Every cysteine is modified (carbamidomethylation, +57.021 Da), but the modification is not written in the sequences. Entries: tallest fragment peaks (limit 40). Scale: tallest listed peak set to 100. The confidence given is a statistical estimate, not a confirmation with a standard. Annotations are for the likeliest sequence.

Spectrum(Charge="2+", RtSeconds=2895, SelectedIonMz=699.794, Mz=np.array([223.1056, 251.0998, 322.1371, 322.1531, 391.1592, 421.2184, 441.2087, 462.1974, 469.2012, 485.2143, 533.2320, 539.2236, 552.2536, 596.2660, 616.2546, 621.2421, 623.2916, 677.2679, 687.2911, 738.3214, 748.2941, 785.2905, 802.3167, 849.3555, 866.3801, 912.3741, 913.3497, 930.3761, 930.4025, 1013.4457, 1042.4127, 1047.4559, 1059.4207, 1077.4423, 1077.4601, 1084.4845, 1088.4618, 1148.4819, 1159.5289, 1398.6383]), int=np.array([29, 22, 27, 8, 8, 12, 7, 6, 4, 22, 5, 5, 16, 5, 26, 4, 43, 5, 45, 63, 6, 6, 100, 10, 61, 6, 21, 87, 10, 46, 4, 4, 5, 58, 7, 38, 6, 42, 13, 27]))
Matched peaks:
802.32 → y(6)
930.38 → y(7)
738.32 → y(6)-CH4SO
866.38 → y(7)-CH4SO
1013.45 → y(8)-CH4SO
687.29 → y(5)
623.29 → y(5)-CH4SO
1148.48 → y(9)
1084.48 → y(9)-CH4SO
223.11 → a(2)
322.14 → b(3)
616.25 → y(4)
251.10 → b(2)
485.21 → y(3)
913.35 → y(7)-NH3
552.25 → y(4)-CH4SO
421.22 → y(3)-CH4SO
322.15 → y(2)
391.16 → FQD internal
441.21 → a(4)
462.20 → AFQD internal
912.37 → y(7)-H2O
785.29 → y(6)-NH3
539.22 → y(8)²⁺
1059.42 → b(9)-H2O
469.20 → b(4)
Candidate sequences:
1. SYAFQDAMYM(+15.99)R - 0.99
PTMs: oxidation on M10
Share of listed intensity explained: 82%
Bond coverage: 8 of 10
Protein match: Hemopexin (hpxb, A0A6P6JKY0)

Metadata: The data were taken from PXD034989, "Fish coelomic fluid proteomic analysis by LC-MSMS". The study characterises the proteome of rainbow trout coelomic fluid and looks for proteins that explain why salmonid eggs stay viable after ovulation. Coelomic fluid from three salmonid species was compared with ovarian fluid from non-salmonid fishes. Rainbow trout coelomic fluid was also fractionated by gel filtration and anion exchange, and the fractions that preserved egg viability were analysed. Digestion of the proteins employed trypsin. Spectrometer: timsTOF Pro.